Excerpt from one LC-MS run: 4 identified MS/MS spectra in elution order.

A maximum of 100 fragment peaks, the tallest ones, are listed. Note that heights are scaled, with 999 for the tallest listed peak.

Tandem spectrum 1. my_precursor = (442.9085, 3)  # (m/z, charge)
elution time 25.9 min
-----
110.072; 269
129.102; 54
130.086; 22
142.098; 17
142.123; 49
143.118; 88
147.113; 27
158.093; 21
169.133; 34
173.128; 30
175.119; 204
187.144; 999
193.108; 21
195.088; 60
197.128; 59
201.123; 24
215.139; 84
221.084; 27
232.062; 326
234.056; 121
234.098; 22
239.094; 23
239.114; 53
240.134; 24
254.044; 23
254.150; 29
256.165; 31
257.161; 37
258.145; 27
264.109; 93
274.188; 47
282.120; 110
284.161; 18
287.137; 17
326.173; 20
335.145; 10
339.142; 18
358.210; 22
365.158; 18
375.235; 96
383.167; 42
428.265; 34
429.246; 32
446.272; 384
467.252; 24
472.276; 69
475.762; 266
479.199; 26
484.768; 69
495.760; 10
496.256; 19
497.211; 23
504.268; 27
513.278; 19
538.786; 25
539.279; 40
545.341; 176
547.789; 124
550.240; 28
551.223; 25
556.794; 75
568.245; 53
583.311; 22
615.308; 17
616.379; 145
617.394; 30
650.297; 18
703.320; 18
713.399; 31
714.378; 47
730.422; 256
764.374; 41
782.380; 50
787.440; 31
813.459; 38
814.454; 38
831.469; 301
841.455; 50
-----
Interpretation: TLSGHTNAVATVR
Est. probability: 99%
Other contenders: -
Explained peaks:
110.072 imm(H)
158.093 y1-NH3
173.128 internal LS-CO
175.119 y1
187.144 a2
195.088 internal GH
197.128 b2-H2O
201.123 internal LS
215.139 b2
239.114 internal HT
240.134 internal LSG-H2O
257.161 y2-NH3
258.145 internal LSG
264.109 internal SGH-H2O
274.188 y2
282.120 internal SGH
284.161 b3-H2O
287.137 internal TNA
358.210 y3-NH3
375.235 y3
383.167 internal SGHT
428.265 y4-H2O
429.246 y4-NH3
446.272 y4
475.762 y9-H2O++
484.768 y9++
496.256 b5
504.268 y10-H2O++
513.278 y10++
545.341 y5
547.789 y11-H2O++
556.794 y11++
616.379 y6
713.399 y7-NH3
730.422 y7
764.374 b8-H2O
782.380 b8
813.459 y8-H2O
831.469 y8

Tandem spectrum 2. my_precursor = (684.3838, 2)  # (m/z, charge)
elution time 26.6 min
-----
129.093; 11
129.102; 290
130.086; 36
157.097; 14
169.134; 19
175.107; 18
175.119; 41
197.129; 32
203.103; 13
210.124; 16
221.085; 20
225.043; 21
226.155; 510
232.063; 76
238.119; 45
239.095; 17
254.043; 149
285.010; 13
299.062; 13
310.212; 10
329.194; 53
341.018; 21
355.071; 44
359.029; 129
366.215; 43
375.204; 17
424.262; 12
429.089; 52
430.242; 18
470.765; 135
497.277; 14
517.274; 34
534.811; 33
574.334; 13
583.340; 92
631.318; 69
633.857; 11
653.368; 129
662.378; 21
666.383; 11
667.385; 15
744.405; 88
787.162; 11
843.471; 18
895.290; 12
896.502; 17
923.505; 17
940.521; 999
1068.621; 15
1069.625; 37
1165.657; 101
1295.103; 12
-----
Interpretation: TTPKPVINSTPGR
Est. probability: 99%
Other contenders: -
Explained peaks:
169.134 internal PV-CO
175.107 a2
175.119 y1
197.129 internal PV
203.103 b2
226.155 internal PK
310.212 internal PVI
329.194 y3
430.242 y4
470.765 y9++
517.274 y5
534.811 y10++
574.334 y11-H2O++
583.340 y11++
631.318 y6
633.857 y12++
744.405 y7
843.471 y8
923.505 y9-NH3
940.521 y9
1068.621 y10

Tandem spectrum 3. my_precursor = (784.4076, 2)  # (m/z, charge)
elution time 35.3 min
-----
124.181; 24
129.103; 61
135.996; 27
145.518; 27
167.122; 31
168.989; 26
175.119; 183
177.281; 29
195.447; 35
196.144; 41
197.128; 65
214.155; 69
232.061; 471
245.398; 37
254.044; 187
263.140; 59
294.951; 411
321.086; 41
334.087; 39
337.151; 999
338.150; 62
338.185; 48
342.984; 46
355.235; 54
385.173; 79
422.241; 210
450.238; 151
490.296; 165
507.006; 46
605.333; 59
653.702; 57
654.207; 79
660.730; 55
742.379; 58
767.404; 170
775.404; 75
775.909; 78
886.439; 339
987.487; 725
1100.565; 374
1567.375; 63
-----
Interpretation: EPQIITGSHDTTIR
Est. probability: 99%
Other contenders: -
Explained peaks:
175.119 y1
337.151 b3-H2O
355.235 internal QII
450.238 b4-H2O
490.296 y4
605.333 y5
742.379 y6
775.404 parent-H2O++
775.909 parent-NH3++
886.439 y8
987.487 y9
1100.565 y10

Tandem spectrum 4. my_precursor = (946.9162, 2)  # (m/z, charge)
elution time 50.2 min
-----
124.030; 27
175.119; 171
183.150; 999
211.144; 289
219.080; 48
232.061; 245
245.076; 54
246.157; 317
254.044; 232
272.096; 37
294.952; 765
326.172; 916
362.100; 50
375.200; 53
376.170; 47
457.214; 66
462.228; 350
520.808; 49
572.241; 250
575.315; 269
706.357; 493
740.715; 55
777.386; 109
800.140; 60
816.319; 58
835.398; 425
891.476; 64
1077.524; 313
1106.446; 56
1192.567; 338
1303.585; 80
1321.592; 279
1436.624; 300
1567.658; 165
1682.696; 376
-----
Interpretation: PIDMDEDELEMLSEAR
Est. probability: 99%
Other contenders: -
Explained peaks:
175.119 y1
183.150 a2
211.144 b2
245.076 internal DE
246.157 y2
326.172 b3
362.100 internal DMD
375.200 y3
457.214 b4
462.228 y4
572.241 b5
575.315 y5
706.357 y6
816.319 b7
835.398 y7
1077.524 y9
1192.567 y10
1303.585 y11-H2O
1321.592 y11
1436.624 y12
1567.658 y13
1682.696 y14

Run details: The specimen is from Homo sapiens. Tandem mass spectra were obtained by HCD.